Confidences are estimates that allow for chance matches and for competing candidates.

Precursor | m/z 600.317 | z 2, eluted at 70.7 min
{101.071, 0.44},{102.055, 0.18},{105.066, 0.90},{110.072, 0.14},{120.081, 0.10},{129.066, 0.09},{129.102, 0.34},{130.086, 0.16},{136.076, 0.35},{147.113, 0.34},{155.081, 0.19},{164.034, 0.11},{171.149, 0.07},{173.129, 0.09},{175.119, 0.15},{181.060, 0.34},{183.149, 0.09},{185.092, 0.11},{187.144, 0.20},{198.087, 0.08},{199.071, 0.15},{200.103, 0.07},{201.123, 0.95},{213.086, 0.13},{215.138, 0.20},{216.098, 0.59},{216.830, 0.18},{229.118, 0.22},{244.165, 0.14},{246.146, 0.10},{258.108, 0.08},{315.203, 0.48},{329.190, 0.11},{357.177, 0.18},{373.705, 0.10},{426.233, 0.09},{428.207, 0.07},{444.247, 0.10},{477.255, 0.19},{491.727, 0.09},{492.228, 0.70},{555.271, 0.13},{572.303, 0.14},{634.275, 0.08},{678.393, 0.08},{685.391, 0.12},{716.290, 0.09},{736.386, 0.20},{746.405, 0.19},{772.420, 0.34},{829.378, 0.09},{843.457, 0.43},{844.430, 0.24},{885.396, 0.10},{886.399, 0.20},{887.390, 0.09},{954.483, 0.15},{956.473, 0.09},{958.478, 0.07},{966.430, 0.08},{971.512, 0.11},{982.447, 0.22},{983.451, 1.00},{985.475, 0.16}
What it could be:
#1 DLQASLQEPAK (99%)
Bond coverage: 8 of 10 | Organism: Homo sapiens
Assigned peaks: 101.07 [imm(Q)] | 102.06 [imm(E)] | 129.10 [y1-H2O+] | 130.09 [y1-NH3+] | 147.11 [y1+] | 201.12 [a2+] | 229.12 [b2+] | 315.20 [y3+] | 357.18 [b3+] | 426.23 [y4-H2O+] | 444.25 [y4+] | 477.26 [y9-H2O++] | 572.30 [y5+] | 685.39 [y6+] | 772.42 [y7+] | 843.46 [y8+] | 954.48 [y9-NH3+] | 971.51 [y9+]

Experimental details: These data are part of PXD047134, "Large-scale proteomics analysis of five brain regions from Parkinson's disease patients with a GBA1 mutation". Organism of origin: Homo sapiens. Recorded for this sample: material: brain tissue; clinical group: control. Enzymatic digestion was performed using trypsin. Data were collected with HCD fragmentation on Q Exactive HF.